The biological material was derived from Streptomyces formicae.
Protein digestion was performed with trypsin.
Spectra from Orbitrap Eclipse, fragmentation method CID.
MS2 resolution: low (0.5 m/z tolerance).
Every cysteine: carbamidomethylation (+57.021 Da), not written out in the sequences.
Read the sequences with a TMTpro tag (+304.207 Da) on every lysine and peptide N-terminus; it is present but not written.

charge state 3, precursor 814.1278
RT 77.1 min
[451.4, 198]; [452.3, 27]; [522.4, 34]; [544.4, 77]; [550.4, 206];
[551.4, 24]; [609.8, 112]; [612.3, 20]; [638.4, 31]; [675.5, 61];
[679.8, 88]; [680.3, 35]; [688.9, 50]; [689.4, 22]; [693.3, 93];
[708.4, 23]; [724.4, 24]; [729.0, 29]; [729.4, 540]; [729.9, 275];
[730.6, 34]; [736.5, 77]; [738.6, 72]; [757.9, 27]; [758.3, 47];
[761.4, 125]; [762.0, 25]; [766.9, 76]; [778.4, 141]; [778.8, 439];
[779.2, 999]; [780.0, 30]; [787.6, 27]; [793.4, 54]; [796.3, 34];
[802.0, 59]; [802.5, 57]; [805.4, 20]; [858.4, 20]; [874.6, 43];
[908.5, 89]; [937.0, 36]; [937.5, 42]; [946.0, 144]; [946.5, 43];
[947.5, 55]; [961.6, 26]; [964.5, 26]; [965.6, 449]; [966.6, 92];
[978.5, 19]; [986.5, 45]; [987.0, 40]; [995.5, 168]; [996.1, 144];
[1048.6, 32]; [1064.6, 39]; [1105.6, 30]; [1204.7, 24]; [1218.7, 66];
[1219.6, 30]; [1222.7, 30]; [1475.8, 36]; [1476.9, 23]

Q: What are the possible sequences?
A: AVTVAQSSGIGTVGDGWVK [high]

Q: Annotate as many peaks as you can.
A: y1 451.4 | y1 13C 452.3 | y2 550.4 | y2 13C 551.4 | b10^2+ 609.8 | b11^2+ 638.4 | b4 675.5 | b12-H2O^2+ 679.8 | b13-H2O^2+ 729.4 | y3 736.5 | b13^2+ 738.6 | y4 793.4 | y5 908.5 | b17^2+ 946.0 | y6-H2O 947.5 | b7 961.6 | y6 965.6 | y6 13C 966.6 | b18-H2O^2+ 986.5 | b18^2+ 995.5 | b8 1048.6 | y7 1064.6 | b9 1105.6 | y9-H2O 1204.7 | b10 1218.7 | b10 13C 1219.6 | y9 1222.7 | b13 1475.8 | b13 13C 1476.9

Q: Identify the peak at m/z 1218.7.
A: The peak at m/z 1218.7 comes from b10, that is, the first 10 residues (AVTVAQSSGI), charge 1+.